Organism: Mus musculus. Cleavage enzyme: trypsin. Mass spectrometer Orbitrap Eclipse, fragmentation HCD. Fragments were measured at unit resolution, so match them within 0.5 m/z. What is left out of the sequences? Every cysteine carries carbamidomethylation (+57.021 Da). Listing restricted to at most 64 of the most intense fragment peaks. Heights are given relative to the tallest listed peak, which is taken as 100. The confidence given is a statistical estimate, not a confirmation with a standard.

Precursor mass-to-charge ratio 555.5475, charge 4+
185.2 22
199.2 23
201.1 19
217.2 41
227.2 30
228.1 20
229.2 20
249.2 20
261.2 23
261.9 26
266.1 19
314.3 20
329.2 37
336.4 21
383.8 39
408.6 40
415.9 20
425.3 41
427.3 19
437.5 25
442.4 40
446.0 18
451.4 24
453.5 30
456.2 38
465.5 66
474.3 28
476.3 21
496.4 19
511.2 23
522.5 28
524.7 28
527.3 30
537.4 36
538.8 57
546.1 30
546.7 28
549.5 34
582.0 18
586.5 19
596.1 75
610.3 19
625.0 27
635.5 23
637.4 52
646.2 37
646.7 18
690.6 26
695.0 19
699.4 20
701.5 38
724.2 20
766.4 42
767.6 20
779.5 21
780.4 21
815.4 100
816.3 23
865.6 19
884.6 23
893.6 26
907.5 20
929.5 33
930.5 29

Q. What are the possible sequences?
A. RLHDLMYFNTLNNIDVIK, probability 99%

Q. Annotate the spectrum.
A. b4(2+) (261.9) | b6(2+) (383.8) | b7(2+) (465.5) | y4 (474.3) | b8(2+) (538.8) | b9(2+) (596.1) | b5 (635.5) | y11(2+) or b10(2+) (646.2) | y6 (701.5) | b6 (766.4) | y7 (815.4) | y7 13C (816.3) | b7 (929.5)

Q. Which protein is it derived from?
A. Cytosolic phospholipase A2 (Pla2g4a, P47713), residues 691 to 708.

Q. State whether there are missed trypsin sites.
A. 1 (after R1).